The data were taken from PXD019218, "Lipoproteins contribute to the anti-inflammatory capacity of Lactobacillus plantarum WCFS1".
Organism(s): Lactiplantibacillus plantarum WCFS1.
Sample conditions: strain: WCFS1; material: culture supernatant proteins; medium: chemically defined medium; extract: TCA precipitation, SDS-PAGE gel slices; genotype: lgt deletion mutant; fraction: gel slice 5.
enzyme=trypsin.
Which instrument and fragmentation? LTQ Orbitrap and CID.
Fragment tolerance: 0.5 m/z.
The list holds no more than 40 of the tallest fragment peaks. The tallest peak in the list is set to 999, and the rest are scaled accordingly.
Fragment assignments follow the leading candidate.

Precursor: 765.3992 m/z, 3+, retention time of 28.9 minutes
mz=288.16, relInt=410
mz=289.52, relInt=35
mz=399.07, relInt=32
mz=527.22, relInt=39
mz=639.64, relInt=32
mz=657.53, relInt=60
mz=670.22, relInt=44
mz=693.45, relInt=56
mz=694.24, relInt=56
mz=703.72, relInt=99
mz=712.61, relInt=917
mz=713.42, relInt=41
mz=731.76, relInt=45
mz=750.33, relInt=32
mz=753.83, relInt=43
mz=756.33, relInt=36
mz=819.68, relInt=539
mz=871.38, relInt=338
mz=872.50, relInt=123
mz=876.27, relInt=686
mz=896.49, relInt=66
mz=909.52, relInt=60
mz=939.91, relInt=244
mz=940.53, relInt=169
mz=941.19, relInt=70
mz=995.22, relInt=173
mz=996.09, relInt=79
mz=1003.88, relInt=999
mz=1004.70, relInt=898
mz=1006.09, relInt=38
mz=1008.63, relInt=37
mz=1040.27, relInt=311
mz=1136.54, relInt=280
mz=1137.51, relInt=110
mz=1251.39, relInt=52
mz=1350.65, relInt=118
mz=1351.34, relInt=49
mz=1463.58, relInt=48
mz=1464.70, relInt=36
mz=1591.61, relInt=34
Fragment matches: 288.16 is y2 | 712.61 is y12^2+ | 819.68 is y14^2+ | 876.27 is y15^2+ | 939.91 is y16^2+ | 1040.27 is y18^2+ | 731.76 is y19^3+ | 657.53 is b6 | 756.33 is b7 | 871.38 is b8 | 1003.88 is b18^2+ | 399.07 is b4-NH3 | 527.22 is b5-NH3 | 995.22 is b18-H2O^2+ | 703.72 is y12-H2O^2+ or y12-NH3^2+ | 872.50 is b8 M+1
Proposed peptide: TNAEKIVDQVYTSSAQRDLR (90%)
Modified residues: none | Formula: C96H160N30O35 | Calculated monoisotopic mass: 2293.1662 Da | Precursor error: +4.2 ppm | Explained intensity: 67% | Bonds covered: 8 of 19 | Taxon: Lactiplantibacillus plantarum | Order not shown by the fragments: A3-E4, Q9-D18, L19-R20